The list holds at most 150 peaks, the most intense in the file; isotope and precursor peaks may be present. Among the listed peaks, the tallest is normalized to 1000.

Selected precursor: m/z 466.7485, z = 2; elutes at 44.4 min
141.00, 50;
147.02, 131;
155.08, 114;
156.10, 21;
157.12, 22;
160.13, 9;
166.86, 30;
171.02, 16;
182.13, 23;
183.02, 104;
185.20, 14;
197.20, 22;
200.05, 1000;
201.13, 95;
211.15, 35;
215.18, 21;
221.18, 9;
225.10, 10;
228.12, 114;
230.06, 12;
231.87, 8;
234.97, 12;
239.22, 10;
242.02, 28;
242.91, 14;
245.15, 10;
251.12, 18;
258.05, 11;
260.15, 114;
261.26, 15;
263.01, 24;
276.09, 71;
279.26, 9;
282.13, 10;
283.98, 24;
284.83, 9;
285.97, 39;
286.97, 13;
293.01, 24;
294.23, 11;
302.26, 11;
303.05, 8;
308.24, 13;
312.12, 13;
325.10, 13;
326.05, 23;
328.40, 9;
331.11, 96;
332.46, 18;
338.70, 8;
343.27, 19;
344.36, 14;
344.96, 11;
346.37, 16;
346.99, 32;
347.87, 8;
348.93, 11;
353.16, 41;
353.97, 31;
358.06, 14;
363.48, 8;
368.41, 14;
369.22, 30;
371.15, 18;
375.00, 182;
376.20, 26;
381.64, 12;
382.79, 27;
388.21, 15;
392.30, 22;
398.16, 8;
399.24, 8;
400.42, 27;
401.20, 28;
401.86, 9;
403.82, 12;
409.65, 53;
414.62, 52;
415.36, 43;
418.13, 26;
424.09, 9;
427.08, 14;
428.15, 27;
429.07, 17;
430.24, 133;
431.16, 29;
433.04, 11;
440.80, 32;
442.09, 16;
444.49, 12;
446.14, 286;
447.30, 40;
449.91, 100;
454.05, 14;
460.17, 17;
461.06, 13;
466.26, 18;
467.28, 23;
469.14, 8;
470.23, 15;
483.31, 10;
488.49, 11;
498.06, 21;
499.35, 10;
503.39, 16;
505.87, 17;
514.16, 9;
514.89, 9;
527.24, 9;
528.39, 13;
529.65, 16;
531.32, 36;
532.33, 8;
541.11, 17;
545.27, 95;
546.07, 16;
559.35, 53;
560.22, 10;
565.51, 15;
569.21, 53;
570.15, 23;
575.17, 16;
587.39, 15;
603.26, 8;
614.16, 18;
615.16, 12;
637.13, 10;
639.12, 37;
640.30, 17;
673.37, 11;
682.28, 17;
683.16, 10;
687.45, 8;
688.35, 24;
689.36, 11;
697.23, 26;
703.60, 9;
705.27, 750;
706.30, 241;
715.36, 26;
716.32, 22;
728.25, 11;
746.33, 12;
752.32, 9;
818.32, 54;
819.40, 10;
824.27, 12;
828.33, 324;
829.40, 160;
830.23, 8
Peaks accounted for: 147.02 -> y1+; 260.15 -> y2+; 331.11 -> y3+; 430.24 -> y4+; 545.27 -> y5+; 705.27 -> y6+; 353.16 -> y6++; 818.32 -> y7+; 228.12 -> b2+; 688.35 -> y6-NH3+; 200.05 -> a2+; 431.16 -> y4+ iso1; 689.36 -> y6-NH3+ iso1; 706.30 -> y6+ iso1; 819.40 -> y7+ iso1
Potential peptides:
1) NIC[+57.0215]DVAIK 0.99
PTMs: carbamidomethylation on C3 | Share of listed intensity explained: 43% | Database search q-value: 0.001 | Protein match: Aminotransferase (HMPREF0389_01442, D6GTK4) | Protein positions: 47-54 | Organism: Filifactor alocis

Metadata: The biological source of the sample is Filifactor alocis. Plate-grown cells (FAA, anaerobic, 3 days) suspended in PBS, digested with PreOmics iST kit; nano-LC C18 (EASY-Spray) 110 min gradient, Orbitrap Fusion DDA, HCD ion trap MS/MS; pooled reference sample for Progenesis label-free quantification. Conditions of this sample: material: cells; medium: fastidious anaerobe agar; time: 3 days; extract: tryptic digest (PreOmics iST). Enzyme used for proteolysis: trypsin. The fragmentation method was HCD, and the measurements were made on Orbitrap Fusion. Fragment tolerance: 0.5 m/z.